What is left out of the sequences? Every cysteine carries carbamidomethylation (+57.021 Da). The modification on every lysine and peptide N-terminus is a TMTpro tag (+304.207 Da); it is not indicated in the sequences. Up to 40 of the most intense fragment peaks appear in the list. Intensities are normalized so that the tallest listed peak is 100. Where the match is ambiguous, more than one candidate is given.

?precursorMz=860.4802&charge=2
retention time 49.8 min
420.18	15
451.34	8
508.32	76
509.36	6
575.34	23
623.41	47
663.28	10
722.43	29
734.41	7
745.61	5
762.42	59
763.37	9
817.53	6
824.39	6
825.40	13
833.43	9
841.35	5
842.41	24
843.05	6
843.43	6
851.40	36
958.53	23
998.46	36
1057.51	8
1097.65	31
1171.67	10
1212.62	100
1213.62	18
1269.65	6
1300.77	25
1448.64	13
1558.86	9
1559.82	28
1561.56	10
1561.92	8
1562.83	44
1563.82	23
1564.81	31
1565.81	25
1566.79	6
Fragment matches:
b8	1212.62
y2	508.32
b4	762.42
y3	623.41
parent-H2O++	851.40
b6	998.46
b7	1097.65
y4	722.43
y9	1300.77
y5-NH3	842.41
y6	958.53
b8 13C	1213.62
b1	420.18
y8	1171.67
b3	663.28
a5	833.43
b4 13C	763.37
y7	1057.51
y1	451.34
a4	734.41
y2 13C	509.36
b9	1269.65
y5-H2O	841.35
Top hit: DENVVHVDGK
Confidence in the match: firm
Elemental formula: C62[13C]14H124N16[15N]4O24
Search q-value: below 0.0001
Organism: Streptomyces formicae
Observed mass: 1718.946 Da
Residues whose order the peaks leave open: V5-H6

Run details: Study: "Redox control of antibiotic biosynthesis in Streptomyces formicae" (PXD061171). Species sampled: Streptomyces formicae. Protease for the digest: trypsin. Instrument used: Orbitrap Eclipse. Fragmentation used: CID. Low-resolution MS/MS; allow 0.5 m/z on fragment masses.